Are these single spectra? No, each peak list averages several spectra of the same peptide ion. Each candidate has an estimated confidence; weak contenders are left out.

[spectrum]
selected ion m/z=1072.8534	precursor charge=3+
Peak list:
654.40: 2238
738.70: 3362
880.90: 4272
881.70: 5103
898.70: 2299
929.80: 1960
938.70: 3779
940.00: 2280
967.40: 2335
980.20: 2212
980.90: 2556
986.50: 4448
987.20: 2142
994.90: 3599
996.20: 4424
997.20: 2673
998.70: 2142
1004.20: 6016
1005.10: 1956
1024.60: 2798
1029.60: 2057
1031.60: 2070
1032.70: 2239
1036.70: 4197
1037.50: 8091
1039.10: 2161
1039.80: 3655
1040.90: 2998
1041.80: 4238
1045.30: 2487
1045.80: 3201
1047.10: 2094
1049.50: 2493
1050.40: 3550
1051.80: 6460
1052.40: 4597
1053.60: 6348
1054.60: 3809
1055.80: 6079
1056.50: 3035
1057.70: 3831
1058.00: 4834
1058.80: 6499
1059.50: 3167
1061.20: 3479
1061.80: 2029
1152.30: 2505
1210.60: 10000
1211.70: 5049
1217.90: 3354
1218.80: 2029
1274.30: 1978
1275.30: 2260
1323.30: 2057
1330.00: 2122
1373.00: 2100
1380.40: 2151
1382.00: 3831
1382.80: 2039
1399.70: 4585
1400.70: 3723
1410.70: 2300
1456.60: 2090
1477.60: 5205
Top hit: LFGHSQLLQSDDDIGDHQPFANAHDVLAR (prob. 99%)
Mods: none
Molecular formula: C140H210N42O46
Calculated monoisotopic mass: 3215.5384 Da
Explained intensity: 32%
Bonds covered: 14 of 28
Order not shown by the fragments: L1-F2, S5-Q6, L8-Q9, I14-H17, F20-D25, V26-R29
Ion assignments:
880.90,y16²⁺
938.70,y17²⁺
940.00,b17²⁺
967.40,y26³⁺
986.50,y27³⁺
987.20,y18-H2O²⁺
996.20,y18²⁺
1004.20,b18²⁺
1024.60,b9
1052.40,b19²⁺
1053.60,y19²⁺
1210.60,y11
1211.70,y11 iso1
1217.90,y22²⁺
1274.30,y23²⁺
1380.40,b25²⁺
1382.00,y25²⁺
1456.60,b13

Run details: Origin (species): Rattus norvegicus. Ion dissociation was performed by CID. The fragment scans are low resolution (about ±0.5 m/z).